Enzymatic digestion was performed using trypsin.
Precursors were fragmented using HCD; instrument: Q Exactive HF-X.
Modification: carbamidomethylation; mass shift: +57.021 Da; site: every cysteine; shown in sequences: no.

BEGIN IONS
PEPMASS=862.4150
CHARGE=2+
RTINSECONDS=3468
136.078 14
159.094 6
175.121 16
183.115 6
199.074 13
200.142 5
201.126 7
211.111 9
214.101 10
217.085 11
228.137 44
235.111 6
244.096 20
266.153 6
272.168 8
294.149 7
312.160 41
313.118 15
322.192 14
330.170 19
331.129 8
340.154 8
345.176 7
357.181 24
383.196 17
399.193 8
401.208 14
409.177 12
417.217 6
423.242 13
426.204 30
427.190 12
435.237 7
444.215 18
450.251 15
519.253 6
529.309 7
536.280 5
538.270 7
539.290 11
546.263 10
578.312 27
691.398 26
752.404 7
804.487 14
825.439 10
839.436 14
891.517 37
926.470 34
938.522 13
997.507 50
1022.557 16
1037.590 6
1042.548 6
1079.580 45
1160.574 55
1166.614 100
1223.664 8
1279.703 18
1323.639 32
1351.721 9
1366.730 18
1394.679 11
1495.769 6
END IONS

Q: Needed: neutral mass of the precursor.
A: 1722.815 Da, found by subtracting 1.00728 from the m/z and multiplying the difference by 2.

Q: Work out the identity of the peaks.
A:
y1: 175.121
y2: 322.192
y3: 423.242
y4: 538.270
y6: 752.404
y7: 839.436
y8: 926.470
y9: 997.507
y10: 1160.574
y11: 1323.639
y12: 1394.679
b2: 217.085
b3: 330.170
b4: 401.208
b2-H2O: 199.074
b3-H2O: 312.160
b4-H2O: 383.196
b5-H2O: 546.263
internal-YASS: 409.177
immonium Y: 136.078

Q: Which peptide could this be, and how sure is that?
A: ESLAYYASSTLDTFR (0.90)

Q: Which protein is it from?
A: Insulinase family protein (MX635_06805, A0AAW8RDB2, Carnobacterium divergens), residues 295 to 309 (not unique: other genes encoding it, 1).

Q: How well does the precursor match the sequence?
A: Compared with the calculated m/z (862.4123), the error amounts to +3.1 ppm.

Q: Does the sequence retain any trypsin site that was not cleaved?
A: No.

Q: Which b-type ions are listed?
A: b2, b3 and b4.